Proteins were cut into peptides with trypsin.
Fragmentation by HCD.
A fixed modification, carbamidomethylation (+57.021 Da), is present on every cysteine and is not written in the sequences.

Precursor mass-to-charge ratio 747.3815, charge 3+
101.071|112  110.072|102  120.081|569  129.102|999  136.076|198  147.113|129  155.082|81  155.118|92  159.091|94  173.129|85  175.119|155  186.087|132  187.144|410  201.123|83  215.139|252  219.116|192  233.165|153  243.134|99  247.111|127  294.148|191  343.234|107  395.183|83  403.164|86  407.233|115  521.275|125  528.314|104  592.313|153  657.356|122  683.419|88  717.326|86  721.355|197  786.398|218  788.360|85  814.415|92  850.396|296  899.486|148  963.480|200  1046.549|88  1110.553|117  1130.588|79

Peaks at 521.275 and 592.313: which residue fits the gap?
The residue matching the gap of 71.038 is alanine (A), residue mass 71.037.

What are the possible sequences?
TLKPGTM(+15.99)SVQAFLEEANLM(+15.99)K 99%

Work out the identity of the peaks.
147.113 is y1, 294.148 is y2, 407.233 is y3, 521.275 is y4, 592.313 is y5, 721.355 is y6, 850.396 is y7, 963.480 is y8, 1110.553 is y9, 215.139 is b2, 343.234 is b3, 1130.588 is b11, 129.102 is y1-H2O, 528.314 is y5-CH4SO, 657.356 is y6-CH4SO, 786.398 is y7-CH4SO, 899.486 is y8-CH4SO, 1046.549 is y9-CH4SO, 814.415 is b8-H2O, 187.144 is a2, 155.082 is PG internal, 186.087 is AN internal, 243.134 is LE internal, 403.164 is PGTM(+15.99) internal, 101.071 is imm. Q, 120.081 is imm. F